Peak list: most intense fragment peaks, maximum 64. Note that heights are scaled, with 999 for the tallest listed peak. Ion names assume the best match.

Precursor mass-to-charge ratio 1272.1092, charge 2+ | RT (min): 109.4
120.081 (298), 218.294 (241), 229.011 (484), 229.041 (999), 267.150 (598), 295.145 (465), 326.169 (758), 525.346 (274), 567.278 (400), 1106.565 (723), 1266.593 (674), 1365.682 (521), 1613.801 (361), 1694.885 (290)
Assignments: y5 at 567.278, y10 at 1106.565, y11 at 1266.593, y12 at 1365.682, y14 at 1613.801, b2 at 295.145, a2 at 267.150, int PLD at 326.169, imm. F at 120.081
Top candidate: FFYPLDFTFVC(+57.02)PTEIVAFSDK
Confidence: probable, 90%
Chemical formula: C124H171N23O33S; Calculated mass: 2542.2130 Da; Mass error: -3.6 ppm; Explained intensity: 68%; Cleavages seen: 6 of 20; Stretches of unproven order: Y3-F7, T8-F9, P12-V16, A17-K21

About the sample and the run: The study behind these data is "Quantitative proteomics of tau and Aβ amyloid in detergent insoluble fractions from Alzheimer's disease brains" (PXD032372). Species: Homo sapiens. The sample: material: frontal cortex; clinical group: Alzheimer's disease. The protease here was trypsin. Note that the data were acquired on Orbitrap Eclipse with HCD fragmentation.